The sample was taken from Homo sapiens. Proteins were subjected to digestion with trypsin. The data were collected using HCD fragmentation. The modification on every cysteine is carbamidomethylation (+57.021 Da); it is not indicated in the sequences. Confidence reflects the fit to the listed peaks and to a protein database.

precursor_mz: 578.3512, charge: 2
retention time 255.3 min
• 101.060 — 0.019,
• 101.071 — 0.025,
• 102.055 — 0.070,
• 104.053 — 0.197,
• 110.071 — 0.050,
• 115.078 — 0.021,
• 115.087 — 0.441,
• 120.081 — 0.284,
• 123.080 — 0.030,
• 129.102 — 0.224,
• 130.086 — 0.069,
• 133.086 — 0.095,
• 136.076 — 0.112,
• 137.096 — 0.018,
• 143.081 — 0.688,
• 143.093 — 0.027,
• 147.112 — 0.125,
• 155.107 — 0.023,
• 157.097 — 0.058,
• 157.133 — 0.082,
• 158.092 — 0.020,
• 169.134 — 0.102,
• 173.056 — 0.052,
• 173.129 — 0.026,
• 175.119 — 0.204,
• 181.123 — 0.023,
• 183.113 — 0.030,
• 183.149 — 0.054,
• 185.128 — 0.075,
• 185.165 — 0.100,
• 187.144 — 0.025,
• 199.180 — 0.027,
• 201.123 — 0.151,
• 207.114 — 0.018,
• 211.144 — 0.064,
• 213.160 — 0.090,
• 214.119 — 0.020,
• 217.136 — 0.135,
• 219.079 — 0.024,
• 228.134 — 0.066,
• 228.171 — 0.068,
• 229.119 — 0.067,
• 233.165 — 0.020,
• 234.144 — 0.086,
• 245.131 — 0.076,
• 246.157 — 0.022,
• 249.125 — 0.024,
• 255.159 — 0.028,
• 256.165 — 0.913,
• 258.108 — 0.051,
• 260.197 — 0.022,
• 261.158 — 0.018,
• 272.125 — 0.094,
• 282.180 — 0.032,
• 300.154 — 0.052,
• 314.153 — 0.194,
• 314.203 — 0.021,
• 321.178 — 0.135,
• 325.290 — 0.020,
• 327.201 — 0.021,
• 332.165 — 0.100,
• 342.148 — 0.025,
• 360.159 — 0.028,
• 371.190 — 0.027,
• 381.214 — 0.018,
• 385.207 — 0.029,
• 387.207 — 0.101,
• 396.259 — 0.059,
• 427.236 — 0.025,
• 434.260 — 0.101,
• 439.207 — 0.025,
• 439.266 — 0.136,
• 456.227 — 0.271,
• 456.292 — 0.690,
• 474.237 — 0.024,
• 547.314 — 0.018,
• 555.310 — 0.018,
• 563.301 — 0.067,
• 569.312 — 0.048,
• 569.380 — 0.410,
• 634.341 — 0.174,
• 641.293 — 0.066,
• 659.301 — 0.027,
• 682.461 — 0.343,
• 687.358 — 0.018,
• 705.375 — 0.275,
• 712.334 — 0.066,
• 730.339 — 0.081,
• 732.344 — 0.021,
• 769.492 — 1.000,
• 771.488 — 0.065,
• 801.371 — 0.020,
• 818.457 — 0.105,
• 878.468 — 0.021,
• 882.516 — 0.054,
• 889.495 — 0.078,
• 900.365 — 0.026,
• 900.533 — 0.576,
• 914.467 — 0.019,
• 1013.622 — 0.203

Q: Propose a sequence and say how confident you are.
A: (carb)-VLMSLLPLAR
How sure: 99%

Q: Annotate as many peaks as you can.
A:
- 104.053: immonium M
- 115.087: a1
- 143.081: b1
- 157.133: internal-LA-28
- 158.092: y1-17
- 173.129: internal-SL-28
- 175.119: y1
- 183.113: internal-SL-18
- 183.149: internal-LP-28
- 185.128: internal-LA
- 201.123: internal-SL
- 211.144: internal-LP
- 217.136: internal-LM-28
- 219.079: internal-MS
- 228.171: a2
- 245.131: internal-LM
- 246.157: y2
- 256.165: b2
- 282.180: internal-PLA
- 314.153: internal-LMS-18
- 332.165: internal-LMS
- 387.207: b3
- 439.266: y4-17
- 456.227: b4-18
- 456.292: y4
- 474.237: b4
- 569.312: b5-18
- 569.380: y5
- 682.461: y6
- 769.492: y7
- 882.516: y8-18
- 900.533: y8
- 1013.622: y9

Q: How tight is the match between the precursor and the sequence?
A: The deviation from the calculated m/z of 578.3496 is +2.8 ppm.

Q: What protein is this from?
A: Phospholipase D2 (PLD2, O14939), residues 119 to 128.